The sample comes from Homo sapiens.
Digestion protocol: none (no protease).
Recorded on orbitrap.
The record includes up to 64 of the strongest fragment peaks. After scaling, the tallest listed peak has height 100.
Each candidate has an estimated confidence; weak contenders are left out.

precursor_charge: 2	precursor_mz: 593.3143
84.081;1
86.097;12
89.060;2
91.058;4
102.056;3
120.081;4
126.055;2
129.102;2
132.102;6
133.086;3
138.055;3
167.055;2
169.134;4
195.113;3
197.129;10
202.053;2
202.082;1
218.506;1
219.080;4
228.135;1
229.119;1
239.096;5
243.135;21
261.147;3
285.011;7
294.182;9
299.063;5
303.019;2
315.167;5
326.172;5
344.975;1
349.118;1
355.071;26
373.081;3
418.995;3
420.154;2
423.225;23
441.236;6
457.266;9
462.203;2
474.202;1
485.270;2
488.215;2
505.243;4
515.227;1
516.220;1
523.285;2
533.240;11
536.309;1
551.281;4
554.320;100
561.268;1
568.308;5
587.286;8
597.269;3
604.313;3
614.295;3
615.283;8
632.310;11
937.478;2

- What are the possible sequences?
  AM[+15.9949]SNLVPPVEL [99%]

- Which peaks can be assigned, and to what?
  86.097: imm(L/I) | 102.056: imm(E) | 132.102: y1 | 169.134: int VP-CO | 195.113: int PP | 197.129: int VP | 202.082: int SN | 219.080: b2 | 228.135: int NL | 229.119: int VE | 243.135: y2-H2O | 261.147: y2 | 294.182: int VPP | 315.167: int SNL | 326.172: int PVE | 349.118: int M[+15.9949]SN | 420.154: b4 | 423.225: int PPVE | 457.266: y4 | 462.203: int M[+15.9949]SNL | 505.243: a5 | 515.227: b5-H2O | 516.220: b5-NH3 | 533.240: b5 | 536.309: y5-H2O | 554.320: y5 | 568.308: b6-CH4SO | 604.313: a6 | 614.295: b6-H2O | 615.283: b6-NH3 | 632.310: b6

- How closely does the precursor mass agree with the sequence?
  Error +2.5 ppm vs. calculated m/z 593.3128.

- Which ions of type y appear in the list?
  y1, y2, y4 and y5.

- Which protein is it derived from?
  Guanine nucleotide-binding protein G(s) subunit alpha isoforms short (GNAS, P63092), residues 109 to 119.